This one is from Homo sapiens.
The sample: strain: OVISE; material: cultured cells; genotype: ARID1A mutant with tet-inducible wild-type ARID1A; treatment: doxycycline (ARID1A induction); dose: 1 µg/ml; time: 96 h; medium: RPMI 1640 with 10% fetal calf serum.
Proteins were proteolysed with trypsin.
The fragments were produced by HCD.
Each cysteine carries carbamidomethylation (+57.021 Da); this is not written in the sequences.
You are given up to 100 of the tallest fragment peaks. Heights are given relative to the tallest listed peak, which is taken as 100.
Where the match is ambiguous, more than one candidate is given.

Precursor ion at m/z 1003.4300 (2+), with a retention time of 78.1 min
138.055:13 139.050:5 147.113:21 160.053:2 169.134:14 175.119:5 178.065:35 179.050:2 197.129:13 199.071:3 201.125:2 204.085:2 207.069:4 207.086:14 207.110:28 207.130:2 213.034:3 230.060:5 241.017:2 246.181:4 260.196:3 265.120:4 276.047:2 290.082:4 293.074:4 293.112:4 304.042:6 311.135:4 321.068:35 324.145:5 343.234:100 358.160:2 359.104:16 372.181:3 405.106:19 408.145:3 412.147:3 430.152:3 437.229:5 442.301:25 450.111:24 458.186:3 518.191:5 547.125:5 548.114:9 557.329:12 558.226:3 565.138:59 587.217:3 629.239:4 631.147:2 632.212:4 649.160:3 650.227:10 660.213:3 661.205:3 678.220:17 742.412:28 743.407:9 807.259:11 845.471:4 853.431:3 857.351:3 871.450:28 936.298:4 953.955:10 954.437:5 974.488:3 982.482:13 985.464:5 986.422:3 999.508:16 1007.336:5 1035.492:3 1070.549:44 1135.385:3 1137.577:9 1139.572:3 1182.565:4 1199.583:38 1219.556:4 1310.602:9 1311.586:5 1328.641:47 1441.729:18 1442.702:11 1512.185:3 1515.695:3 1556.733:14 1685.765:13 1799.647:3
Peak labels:
147.11 → y1
169.13 → internal-VP-CO
197.13 → internal-VP
246.18 → y2
290.08 → internal-CE
293.07 → a2
321.07 → b2
343.23 → y3
358.16 → internal-EDL
405.11 → internal-CED
442.30 → y4
450.11 → b3
458.19 → internal-EEAQ
518.19 → internal-CEDL
547.13 → b4-H2O
557.33 → y5
565.14 → b4
650.23 → a5
660.21 → b5-H2O
678.22 → b5
742.41 → y7
807.26 → b6
853.43 → y8-H2O
871.45 → y8
936.30 → b7
982.48 → y9-NH3
999.51 → y9
1007.34 → b8
1070.55 → y10
1135.39 → b9
1182.57 → y11-NH3
1199.58 → y11
1310.60 → y12-H2O
1311.59 → y12-NH3
1328.64 → y12
1441.73 → y13
1556.73 → y14
1685.77 → y15
First choice: CCEDLEEAQEGQDVPVK (0.99)
Modifications: only the fixed ones; Formula: C80H128N22O34S2; Observed mass: 2004.845 Da; Residues the ladder does not order: G11-Q12